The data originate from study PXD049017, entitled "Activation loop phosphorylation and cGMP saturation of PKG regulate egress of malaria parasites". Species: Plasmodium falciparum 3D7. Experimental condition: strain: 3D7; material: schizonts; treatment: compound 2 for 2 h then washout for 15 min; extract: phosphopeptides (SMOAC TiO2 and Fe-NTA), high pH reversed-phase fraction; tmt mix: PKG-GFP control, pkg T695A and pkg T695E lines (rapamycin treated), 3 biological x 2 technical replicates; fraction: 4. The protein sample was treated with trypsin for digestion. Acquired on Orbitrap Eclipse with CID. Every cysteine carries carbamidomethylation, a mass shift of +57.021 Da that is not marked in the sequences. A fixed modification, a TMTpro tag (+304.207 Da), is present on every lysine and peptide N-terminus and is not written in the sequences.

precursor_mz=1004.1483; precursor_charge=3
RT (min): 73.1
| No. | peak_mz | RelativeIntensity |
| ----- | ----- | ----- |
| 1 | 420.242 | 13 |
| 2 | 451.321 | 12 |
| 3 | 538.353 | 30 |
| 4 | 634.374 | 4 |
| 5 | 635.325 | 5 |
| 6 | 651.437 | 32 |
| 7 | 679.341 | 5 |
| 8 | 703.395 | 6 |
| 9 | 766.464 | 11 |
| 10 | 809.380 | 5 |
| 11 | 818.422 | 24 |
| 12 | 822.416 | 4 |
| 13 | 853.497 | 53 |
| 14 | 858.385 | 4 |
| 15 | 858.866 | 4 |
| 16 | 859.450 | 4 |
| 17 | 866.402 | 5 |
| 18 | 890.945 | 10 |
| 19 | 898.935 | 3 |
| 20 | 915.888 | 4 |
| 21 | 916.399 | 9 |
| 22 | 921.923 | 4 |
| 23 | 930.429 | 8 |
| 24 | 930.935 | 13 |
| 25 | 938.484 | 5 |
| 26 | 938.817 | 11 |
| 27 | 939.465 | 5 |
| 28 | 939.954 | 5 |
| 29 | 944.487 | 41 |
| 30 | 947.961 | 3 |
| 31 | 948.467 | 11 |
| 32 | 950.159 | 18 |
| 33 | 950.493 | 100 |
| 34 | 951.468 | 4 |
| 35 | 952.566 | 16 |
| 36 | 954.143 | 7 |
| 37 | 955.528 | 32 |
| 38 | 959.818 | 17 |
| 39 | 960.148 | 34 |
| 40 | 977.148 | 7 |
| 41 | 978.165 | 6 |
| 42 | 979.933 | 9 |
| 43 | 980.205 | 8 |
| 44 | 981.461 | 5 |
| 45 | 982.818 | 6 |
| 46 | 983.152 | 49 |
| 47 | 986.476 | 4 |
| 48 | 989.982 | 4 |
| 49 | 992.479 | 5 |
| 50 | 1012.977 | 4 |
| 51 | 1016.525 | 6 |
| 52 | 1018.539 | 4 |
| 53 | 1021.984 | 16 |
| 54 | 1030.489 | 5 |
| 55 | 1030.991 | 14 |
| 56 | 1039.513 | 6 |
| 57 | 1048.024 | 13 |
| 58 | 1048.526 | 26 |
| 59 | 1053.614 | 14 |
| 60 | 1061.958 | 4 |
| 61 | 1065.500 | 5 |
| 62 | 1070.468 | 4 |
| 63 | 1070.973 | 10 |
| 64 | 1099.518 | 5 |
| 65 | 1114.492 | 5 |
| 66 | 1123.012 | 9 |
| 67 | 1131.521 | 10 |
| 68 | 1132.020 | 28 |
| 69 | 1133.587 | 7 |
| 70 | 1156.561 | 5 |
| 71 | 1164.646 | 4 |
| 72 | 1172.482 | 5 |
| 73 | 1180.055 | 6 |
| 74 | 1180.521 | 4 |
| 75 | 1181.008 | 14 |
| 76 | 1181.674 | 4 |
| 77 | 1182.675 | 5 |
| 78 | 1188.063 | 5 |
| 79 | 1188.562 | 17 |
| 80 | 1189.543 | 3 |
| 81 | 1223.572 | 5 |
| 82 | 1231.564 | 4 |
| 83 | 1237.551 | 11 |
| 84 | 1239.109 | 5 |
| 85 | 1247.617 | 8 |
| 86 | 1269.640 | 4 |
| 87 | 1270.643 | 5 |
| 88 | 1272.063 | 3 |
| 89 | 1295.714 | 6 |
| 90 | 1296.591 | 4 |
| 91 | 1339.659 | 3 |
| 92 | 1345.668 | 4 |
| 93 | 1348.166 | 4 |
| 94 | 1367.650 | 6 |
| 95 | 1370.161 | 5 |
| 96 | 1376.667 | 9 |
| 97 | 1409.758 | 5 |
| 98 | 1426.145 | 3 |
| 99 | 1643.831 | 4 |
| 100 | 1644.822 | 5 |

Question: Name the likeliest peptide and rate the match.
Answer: DTLS[Phospho]DSLNHSM[Oxidation]NNQTVSDISK
Probability: 0.95

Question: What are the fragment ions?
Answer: 420.242 (b1), 451.321 (y1), 538.353 (y2), 634.374 (b3), 635.325 (b9-H3PO4²⁺), 651.437 (y3), 703.395 (b4-H3PO4), 766.464 (y4), 809.380 (b12-H3PO4²⁺), 818.422 (b5-H3PO4), 822.416 (y12²⁺), 853.497 (y5), 866.402 (b13-H3PO4²⁺), 890.945 (y13²⁺), 916.399 (b5), 930.429 (b14-H3PO4²⁺), 930.935 (b14-H3PO4²⁺ M+1), 947.961 (y14²⁺), 952.566 (y6), 982.818 (precursor-CH4SO³⁺), 1018.539 (b7-H3PO4), 1030.489 (b16-H3PO4²⁺), 1039.513 (y16-NH3²⁺), 1048.024 (y16²⁺), 1048.526 (y16²⁺ M+1), 1053.614 (y7), 1070.468 (b16-H2O²⁺), 1070.973 (b16-NH3²⁺), 1131.521 (b18-H3PO4²⁺), 1164.646 (y8-NH3), 1181.674 (y8), 1182.675 (y8 M+1), 1188.063 (b19-H3PO4²⁺), 1269.640 (b9-H3PO4), 1270.643 (b9-H3PO4 M+1), 1272.063 (b20-NH3²⁺), 1295.714 (y9), 1409.758 (y10), 1643.831 (y12), 1644.822 (y12 M+1)

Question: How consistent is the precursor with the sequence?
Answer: The m/z calculates to 1004.1489, so the error is -0.6 ppm.

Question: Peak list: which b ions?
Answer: b1, b3 and b5.

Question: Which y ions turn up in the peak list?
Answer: y1, y2, y3, y4, y5, y6, y7, y8, y9, y10, y12, y13, y14 and y16.

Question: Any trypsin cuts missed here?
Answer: None present.